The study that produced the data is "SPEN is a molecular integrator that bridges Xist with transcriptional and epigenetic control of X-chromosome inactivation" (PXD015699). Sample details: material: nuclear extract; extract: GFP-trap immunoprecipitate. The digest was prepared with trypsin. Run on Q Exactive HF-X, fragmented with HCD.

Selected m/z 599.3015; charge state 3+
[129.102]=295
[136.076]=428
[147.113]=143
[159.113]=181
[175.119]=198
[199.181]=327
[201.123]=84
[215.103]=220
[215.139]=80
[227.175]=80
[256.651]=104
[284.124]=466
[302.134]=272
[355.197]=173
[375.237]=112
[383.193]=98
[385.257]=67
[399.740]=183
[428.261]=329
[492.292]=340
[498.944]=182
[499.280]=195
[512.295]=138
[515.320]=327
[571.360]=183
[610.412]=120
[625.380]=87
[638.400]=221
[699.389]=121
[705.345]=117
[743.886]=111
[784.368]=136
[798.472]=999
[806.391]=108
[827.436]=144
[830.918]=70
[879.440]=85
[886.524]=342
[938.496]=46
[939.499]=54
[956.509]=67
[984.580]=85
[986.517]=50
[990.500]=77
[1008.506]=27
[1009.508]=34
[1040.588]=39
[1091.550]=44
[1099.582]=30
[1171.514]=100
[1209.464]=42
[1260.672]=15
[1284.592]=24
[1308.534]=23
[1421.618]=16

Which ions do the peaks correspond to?
136.076 [immonium Y] | 175.119 [y1] | 256.651 [y4^2] | 375.237 [y3] | 512.295 [y4] | 625.380 [y5] | 705.345 [b5] | 806.391 [b6] | 827.436 [y7] | 990.500 [y8] | 1091.550 [y9] | 1171.514 [b9] | 1284.592 [b10]

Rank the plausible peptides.
RQSWFTYSDLHVTR, almost certain, 99%

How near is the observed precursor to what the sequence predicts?
The mass error is +1.4 ppm, as the calculated m/z is 599.3007.

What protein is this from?
Ubiquitin carboxyl-terminal hydrolase 26 (Usp26, Q99MX1), residues 781 to 794.

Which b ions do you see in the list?
b5, b6, b9 and b10.